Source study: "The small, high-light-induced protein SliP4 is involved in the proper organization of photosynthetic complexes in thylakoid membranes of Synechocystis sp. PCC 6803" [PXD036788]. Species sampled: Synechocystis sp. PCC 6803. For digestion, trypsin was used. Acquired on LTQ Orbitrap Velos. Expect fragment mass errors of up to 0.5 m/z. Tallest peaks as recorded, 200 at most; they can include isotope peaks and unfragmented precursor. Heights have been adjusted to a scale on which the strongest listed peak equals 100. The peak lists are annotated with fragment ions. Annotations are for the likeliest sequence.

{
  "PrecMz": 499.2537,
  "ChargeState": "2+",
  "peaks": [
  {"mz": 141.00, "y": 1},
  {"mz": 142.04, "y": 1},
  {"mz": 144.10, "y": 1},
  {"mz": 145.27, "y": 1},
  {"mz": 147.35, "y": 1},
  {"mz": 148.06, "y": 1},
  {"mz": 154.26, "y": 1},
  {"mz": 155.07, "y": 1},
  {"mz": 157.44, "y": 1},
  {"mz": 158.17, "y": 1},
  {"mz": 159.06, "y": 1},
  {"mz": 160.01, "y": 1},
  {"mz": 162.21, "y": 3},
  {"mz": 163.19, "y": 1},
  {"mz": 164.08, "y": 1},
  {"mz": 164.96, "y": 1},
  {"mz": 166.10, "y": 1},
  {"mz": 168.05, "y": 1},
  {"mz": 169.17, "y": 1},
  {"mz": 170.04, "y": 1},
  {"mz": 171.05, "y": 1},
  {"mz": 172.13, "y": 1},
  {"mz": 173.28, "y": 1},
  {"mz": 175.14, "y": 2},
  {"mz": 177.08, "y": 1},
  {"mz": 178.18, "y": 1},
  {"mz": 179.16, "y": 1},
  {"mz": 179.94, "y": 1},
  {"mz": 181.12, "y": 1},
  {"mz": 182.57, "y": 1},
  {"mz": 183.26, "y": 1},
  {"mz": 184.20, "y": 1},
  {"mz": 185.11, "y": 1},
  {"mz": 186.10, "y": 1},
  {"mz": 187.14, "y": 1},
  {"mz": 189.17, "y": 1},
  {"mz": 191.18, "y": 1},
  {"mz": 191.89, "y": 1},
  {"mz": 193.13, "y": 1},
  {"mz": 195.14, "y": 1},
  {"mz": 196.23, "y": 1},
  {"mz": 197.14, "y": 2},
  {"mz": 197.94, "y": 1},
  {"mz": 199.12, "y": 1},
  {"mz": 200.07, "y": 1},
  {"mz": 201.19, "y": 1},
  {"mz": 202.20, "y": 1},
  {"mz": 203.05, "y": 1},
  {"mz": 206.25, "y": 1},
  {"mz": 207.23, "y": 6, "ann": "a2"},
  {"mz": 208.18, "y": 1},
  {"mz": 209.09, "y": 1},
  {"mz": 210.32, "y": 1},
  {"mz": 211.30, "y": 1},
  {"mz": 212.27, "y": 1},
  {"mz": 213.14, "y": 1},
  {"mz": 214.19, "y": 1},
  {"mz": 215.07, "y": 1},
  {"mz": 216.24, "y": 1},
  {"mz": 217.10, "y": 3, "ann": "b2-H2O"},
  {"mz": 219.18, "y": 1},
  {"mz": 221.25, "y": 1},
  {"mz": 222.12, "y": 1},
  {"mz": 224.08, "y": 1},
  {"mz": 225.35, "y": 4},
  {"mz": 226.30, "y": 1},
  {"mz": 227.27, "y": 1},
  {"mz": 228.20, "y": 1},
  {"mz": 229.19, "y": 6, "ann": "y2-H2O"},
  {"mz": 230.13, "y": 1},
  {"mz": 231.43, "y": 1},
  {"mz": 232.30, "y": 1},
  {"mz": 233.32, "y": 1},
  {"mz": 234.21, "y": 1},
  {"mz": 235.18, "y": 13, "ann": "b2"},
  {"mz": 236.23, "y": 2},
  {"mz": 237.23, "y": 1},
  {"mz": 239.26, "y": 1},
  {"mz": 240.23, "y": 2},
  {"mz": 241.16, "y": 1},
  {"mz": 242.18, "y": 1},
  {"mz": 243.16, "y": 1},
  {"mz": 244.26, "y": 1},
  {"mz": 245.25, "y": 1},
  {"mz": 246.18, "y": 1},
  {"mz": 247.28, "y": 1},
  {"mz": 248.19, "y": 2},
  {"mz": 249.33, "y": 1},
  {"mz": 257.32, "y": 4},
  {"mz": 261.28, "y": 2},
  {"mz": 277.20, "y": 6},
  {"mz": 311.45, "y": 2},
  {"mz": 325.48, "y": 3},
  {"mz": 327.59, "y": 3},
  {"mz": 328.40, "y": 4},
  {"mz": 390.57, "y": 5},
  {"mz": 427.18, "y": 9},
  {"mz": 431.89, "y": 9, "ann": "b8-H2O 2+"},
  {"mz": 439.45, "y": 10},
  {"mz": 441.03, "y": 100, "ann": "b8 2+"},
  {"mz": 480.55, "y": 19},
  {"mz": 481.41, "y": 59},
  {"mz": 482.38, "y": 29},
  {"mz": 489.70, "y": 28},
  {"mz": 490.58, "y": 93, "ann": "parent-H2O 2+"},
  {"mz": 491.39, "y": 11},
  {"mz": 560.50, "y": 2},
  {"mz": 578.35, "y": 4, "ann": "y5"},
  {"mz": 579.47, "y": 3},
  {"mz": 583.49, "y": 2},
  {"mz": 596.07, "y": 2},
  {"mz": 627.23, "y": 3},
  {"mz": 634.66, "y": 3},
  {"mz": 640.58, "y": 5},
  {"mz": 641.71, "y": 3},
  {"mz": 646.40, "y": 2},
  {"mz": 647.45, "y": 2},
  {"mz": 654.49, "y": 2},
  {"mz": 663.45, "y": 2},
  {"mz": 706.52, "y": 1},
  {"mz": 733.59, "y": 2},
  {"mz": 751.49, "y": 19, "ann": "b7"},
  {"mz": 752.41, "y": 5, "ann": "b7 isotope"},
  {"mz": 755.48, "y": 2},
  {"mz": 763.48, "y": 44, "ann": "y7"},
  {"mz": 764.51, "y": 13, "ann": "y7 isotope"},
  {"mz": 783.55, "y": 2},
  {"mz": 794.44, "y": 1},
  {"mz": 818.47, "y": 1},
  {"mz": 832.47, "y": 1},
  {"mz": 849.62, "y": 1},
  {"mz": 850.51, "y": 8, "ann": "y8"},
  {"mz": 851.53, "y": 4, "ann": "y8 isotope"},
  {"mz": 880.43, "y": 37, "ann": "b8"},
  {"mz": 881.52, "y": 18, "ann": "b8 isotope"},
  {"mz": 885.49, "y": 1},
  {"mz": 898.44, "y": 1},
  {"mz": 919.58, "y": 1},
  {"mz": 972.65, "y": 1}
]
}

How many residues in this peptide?
Its length is 9 residues.

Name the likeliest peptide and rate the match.
FSGKAPYEV (very high, 99%)

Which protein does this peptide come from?
Photosystem I reaction center subunit II (psaD, P19569), residues 133 to 141.

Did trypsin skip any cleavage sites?
Cleavage was missed after K4, for a total of 1.

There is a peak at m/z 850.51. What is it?
Ion: y8. m/z: 850.51. Corresponds to the last 8 residues (SGKAPYEV), charge 1+.

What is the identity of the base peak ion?
m/z 441.03 is labelled b8 2+, which refers to the first 8 residues (FSGKAPYE), charge 2+.